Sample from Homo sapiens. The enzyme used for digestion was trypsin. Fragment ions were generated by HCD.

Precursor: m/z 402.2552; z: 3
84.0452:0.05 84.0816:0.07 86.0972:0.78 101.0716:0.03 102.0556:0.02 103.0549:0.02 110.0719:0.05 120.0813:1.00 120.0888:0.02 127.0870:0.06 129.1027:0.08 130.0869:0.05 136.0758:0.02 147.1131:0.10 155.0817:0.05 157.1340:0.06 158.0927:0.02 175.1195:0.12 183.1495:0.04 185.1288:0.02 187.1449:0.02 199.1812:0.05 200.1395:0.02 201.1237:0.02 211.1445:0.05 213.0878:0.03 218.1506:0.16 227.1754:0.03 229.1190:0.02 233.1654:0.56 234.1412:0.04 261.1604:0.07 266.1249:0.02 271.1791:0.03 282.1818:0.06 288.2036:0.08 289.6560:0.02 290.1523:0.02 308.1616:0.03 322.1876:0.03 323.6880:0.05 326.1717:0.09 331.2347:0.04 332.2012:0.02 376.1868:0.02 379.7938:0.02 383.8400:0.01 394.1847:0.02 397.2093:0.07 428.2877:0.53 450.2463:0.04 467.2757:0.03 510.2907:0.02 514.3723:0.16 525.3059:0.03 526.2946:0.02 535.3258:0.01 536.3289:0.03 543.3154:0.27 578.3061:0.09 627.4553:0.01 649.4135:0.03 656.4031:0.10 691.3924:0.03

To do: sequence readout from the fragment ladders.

The precursor ion (m/z 402.2552, charge 3+) has a neutral mass of 1203.744 Da.

y series, reading in from the C-terminus, initial value water plus a proton (19.018):
y1 175.1195: +156.1017 = R
y2 288.2036: +113.0841 = L/I
y4 514.3723: +226.1687 = possibly L/I + L/I
y5 627.4553: +113.0830 = L/I
Delta (MH+ - last y): 577.30 = an unread stretch

b series (read from the N-terminus; start 1.007, a proton):
b2 185.1288: +184.1215 = a gap, perhaps A + L/I
b3 322.1876: +137.0588 = H
b4 450.2463: +128.0587 = Q
b5 578.3061: +128.0598 = Q
b6 691.3924: +113.0863 = L/I

These steps get as far as {184.1215}HQQL{226.1687}LR, leaving the gaps open. Each L may be isoleucine.

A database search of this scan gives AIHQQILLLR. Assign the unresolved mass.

184.1215 Da is AI, whose residues add up to 184.121.
226.1687 Da is LL, whose residues add up to 226.168.
The peptide's calculated mass is 1203.745 Da.

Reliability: 99%
Peak labels:
  84.0452 imm(Q-NH3)
  86.0972 imm(L/I)
  101.0716 imm(Q)
  110.0719 imm(H)
  157.1340 a2
  158.0927 y1-NH3
  175.1195 y1
  185.1288 b2
  271.1791 y2-NH3
  288.2036 y2
  289.6560 b5++
  322.1876 b3
  394.1847 internal HQQ
  450.2463 b4
  514.3723 y4
  578.3061 b5
  627.4553 y5
  691.3924 b6